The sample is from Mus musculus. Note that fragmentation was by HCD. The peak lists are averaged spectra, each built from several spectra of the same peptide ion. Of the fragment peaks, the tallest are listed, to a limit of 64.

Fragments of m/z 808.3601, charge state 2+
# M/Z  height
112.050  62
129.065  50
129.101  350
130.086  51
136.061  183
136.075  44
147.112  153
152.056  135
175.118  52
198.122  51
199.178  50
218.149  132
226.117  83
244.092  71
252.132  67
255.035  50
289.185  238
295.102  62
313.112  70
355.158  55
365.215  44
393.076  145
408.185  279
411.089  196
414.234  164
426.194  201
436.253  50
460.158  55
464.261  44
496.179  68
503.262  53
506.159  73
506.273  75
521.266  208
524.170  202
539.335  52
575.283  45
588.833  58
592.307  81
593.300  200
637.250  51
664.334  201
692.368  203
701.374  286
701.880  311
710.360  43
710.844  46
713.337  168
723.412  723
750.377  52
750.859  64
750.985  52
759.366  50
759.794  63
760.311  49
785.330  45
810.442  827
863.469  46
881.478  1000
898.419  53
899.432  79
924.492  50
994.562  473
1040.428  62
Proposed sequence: S(+79.97)SSS(+79.97)LLASPSHIAAK (confidence 0.35); else SS(+79.97)SS(+79.97)LLASPSHIAAK (confidence 0.30); else SSS(+79.97)S(+79.97)LLASPSHIAAK (confidence 0.30)
Localization is not certain.
Interpreted peaks under the best match: y1 147.11; y2 218.15; y3 289.19; y7 723.41; y8 810.44; y9 881.48; y10 994.56; b2 255.04; y1-H2O 129.10; y1-NH3 130.09; y9-H2O 863.47; y12-H3PO4^2 588.83; b3-H3PO4 244.09; b4-H3PO4 411.09; b5-H3PO4 524.17; b6-H3PO4 637.25; parent-H3PO4^2 759.37; int PSHIA 506.27